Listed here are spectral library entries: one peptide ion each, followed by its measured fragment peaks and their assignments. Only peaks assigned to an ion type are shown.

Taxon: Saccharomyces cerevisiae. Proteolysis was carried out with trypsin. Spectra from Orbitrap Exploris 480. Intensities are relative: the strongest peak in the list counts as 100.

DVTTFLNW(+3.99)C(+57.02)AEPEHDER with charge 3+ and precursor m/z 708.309
187.108 : 100 (a2+)
782.343 : 95 (y6+)
215.103 : 36 (b2+)
982.419 : 33 (y8+)
1142.448 : 33 (y9+)
304.162 : 28 (y2+)
120.081 : 23 (imm(F))
911.379 : 20 (y7+)
556.245 : 14 (y4+)
399.190 : 13 (b4-H2O+)
1446.584 : 13 (y11+)
185.093 : 13 (internal TT-H2O)
221.128 : 10 (internal TF-CO)
249.124 : 10 (internal TF)
298.140 : 10 (b3-H2O+)
723.795 : 9 (y11++)
175.120 : 9 (y1+)
1332.538 : 9 (y10+)
780.837 : 9 (y12++ isotope)
203.104 : 8 (internal TT)
780.334 : 8 (y12++)
261.160 : 8 (internal FL)
305.125 : 8 (internal NW(+3.99))
233.164 : 7 (internal FL-CO)
391.676 : 7 (y6++)
316.152 : 7 (b3+)
1315.479 : 6 (y10-NH3+)
419.190 : 6 (y3+)
666.772 : 5 (y10++)
228.135 : 5 (internal LN)
685.286 : 5 (y5+)
893.381 : 5 (y7-H2O+)
765.326 : 4 (y6-NH3+)
Estimated probability: 0.90

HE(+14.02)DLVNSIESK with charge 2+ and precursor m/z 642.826
110.071 : 100 (imm(H))
1004.527 : 55 (y9+)
281.124 : 53 (b2+)
1147.581 : 46 (y10+)
234.145 : 46 (y2+)
253.129 : 39 (a2+)
809.377 : 30 (b7+)
608.304 : 28 (b5+)
129.102 : 26 (y1-H2O+)
1051.509 : 24 (b9+)
345.176 : 22 (y3-H2O+)
147.113 : 20 (y1+)
363.187 : 19 (y3+)
677.347 : 19 (y6+)
722.344 : 18 (b6+)
509.237 : 17 (b4+)
791.367 : 16 (b7-H2O+)
889.491 : 13 (y8+)
776.406 : 13 (y7+)
922.454 : 10 (b8+)
396.150 : 10 (b3+)
405.193 : 9 (b7++)
633.817 : 9 (precursor-H2O++)
904.447 : 9 (b8-H2O+)
563.303 : 8 (y5+)
216.134 : 8 (y2-H2O+)
378.141 : 7 (b3-H2O+)
130.086 : 7 (y1-NH3+)
894.466 : 7 (a8+)
481.242 : 7 (a4+)
476.271 : 6 (y4+)
1033.490 : 5 (b9-H2O+)
372.177 : 5 (internal E(+14.02)DL)
102.055 : 4 (imm(E))
1138.543 : 4 (b10+)
201.123 : 4 (internal SI)
660.324 : 4 (y6-NH3+)
315.167 : 4 (internal NSI)
361.677 : 3 (b6++)
442.232 : 3 (internal DLVN)
1120.531 : 3 (b10-H2O+)
229.119 : 3 (internal DL)
Estimated probability: 0.90